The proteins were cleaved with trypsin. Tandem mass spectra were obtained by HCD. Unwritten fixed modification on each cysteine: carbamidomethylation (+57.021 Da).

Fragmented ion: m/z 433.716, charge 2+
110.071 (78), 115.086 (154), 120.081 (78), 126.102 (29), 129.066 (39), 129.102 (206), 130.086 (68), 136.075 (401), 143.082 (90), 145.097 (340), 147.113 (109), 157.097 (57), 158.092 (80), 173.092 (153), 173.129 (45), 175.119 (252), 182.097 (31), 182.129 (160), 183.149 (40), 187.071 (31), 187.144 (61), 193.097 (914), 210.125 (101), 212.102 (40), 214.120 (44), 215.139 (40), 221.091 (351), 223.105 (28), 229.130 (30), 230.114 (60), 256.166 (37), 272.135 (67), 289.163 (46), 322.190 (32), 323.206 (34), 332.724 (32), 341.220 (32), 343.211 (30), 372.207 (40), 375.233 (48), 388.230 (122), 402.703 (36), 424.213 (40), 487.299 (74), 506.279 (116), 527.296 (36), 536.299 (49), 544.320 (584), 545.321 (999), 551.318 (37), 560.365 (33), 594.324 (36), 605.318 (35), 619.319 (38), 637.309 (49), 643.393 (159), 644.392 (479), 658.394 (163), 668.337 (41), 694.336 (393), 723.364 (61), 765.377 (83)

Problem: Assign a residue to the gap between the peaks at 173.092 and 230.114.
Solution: The gap equals 57.022 and corresponds to glycine (G), which has a residue mass of 57.021.

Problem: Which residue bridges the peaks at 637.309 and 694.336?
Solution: Spacing 57.027 -> glycine (G), residue mass 57.021.

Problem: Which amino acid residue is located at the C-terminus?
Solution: Arginine (R).

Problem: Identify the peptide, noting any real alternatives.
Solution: TAGMMTVR
Conf.: 99%

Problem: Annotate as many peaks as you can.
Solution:
145.10: a2
158.09: y1-NH3
173.09: b2
175.12: y1
212.10: b3-H2O
230.11: b3
375.23: y3
506.28: y4
637.31: y5
694.34: y6
765.38: y7

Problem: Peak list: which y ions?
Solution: y1, y3, y4, y5, y6 and y7.